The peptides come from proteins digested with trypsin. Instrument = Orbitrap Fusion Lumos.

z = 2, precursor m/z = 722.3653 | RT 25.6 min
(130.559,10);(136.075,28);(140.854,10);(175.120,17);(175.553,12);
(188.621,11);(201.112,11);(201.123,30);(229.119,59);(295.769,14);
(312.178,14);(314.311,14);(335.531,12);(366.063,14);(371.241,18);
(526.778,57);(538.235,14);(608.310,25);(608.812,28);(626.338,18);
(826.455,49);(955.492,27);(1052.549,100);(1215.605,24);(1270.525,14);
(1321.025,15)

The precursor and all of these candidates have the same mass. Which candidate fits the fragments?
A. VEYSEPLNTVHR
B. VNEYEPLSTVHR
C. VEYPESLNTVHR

C; VEYPESLNTVHR. b and y ions matched: 8 for A, 2 for B and 10 for C.

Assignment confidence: very high
Fragment annotation: 1052.549 = y9 | 229.119 = b2 | 526.778 = y9^2 | 826.455 = y7 | 201.123 = a2 | 136.075 = imm(Y) | 608.812 = y10^2+i | 955.492 = y8 | 608.310 = y10^2 | 1215.605 = y10 | 626.338 = y5 | 175.120 = y1 | 312.178 = y2